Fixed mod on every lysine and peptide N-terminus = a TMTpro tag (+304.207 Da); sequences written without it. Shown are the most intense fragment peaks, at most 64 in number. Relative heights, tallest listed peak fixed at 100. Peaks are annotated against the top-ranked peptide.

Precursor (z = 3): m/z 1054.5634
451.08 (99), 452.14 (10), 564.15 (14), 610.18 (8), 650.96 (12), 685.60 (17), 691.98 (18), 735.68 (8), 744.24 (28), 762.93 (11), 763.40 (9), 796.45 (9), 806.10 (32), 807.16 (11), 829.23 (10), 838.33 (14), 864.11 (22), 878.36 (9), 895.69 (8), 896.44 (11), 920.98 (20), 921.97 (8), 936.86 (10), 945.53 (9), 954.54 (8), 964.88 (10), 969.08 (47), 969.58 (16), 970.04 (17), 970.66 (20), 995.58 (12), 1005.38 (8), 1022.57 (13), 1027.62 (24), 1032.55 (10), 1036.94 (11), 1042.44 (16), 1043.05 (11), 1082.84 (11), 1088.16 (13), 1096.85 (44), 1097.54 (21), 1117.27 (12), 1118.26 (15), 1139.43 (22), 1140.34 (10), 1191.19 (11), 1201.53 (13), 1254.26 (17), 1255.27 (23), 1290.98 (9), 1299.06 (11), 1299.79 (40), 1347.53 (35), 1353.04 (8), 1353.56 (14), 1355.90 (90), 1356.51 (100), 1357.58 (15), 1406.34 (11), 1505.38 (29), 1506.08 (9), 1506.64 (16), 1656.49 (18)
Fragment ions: y1 = 451.08, y2 = 564.15, y4 = 806.10, y5 = 969.08, y7 = 1139.43, y8 = 1254.26, y9 = 1353.56, y12 = 1656.49, y13++ = 878.36, y16++ = 1022.57, b5 = 762.93, b6 = 864.11, b9 = 1117.27, b12 = 1406.34, b13 = 1505.38, b14++ = 796.45, b17++ = 954.54, b20++ = 1096.85, b23++ = 1299.79, b24++ = 1356.51, b13-H2O++ = 744.24, b16-H2O++ = 895.69, b4 or y3 = 691.98, y1 isotope = 452.14, y4 isotope = 807.16, y7 isotope = 1140.34
Peptide candidates: {"NTTAATGPVTTSVSTDVDGIYNQIK": "99%"}
Modifications: only the fixed ones
Monoisotopic mass: 3160.6749 Da
Mass error: -2.1 ppm
Intensity explained: 53%
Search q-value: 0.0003
Residues whose order the peaks leave open: N1-A5, G7-V9, T10-S12, T15-D16, G19-I20, N22-Q23

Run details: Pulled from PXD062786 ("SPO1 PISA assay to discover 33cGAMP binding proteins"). The biological material was derived from Bacillus phage SPO1. Conditions of this sample: material: phage-infected cell lysate; extract: soluble protein after heat treatment (PISA); multiplexed conditions: buffer control, 3′3′-cGAMP 200 µM, 3′3′-cGG 200 µM; heat gradient 48–58 °C. The digest was prepared with trypsin. The instrument in this experiment was Orbitrap Eclipse; ions were fragmented by CID. The fragment scans are low resolution (about ±0.5 m/z).